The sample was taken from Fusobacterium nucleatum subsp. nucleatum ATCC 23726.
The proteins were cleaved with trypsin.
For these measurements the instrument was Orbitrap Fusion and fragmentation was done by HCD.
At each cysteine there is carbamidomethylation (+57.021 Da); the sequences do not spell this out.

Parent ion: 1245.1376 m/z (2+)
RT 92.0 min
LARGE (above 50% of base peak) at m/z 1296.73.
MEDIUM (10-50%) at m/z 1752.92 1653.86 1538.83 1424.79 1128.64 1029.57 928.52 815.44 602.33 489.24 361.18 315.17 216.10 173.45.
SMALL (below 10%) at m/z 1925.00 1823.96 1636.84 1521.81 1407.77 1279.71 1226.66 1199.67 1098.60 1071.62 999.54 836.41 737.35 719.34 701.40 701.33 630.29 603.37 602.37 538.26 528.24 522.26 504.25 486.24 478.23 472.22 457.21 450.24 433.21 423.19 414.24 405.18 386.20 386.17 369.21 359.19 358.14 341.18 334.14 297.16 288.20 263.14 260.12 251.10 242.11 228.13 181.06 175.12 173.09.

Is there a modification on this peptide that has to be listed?
No.

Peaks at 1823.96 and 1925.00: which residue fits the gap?
The peaks are 101.04 apart, matching threonine (T) with residue mass 101.05.

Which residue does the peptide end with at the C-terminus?
It is arginine (R).

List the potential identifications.
1. SQVYSTAVDNQPAVTINVLQGER 0.99

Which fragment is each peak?
int. TA 173.09, y1+ 175.12, b2+ 216.10, int. QV 228.13, int. STA-H2O 242.11, int. YS 251.10, int. STA 260.12, int. VY 263.14, b3-H2O+ 297.16, b3+ 315.17, int. DNQ 358.14, int. STAV 359.19, y3+ 361.18, int. PAVT 369.21, int. YSTA 423.19, a4+ 450.24, int. VDNQ 457.21, y4-NH3+ 472.22, b4+ 478.23, y4+ 489.24, y5+ 602.33, y6+ 701.40, b7-H2O+ 719.34, b7+ 737.35, y7+ 815.44, b8+ 836.41, y8+ 928.52, y9+ 1029.57, y10+ 1128.64, y11+ 1199.67, y12-NH3+ 1279.71, y12+ 1296.73, y13-NH3+ 1407.77, y13+ 1424.79, y14-NH3+ 1521.81, y14+ 1538.83, y15-NH3+ 1636.84, y15+ 1653.86, y16+ 1752.92, y17+ 1823.96, y18+ 1925.00

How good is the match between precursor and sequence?
Theoretical m/z = 1245.1352, thus error = +2.0 ppm.

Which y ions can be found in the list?
y1, y3, y4, y5, y6, y7, y8, y9, y10, y11, y12, y13, y14, y15, y16, y17 and y18.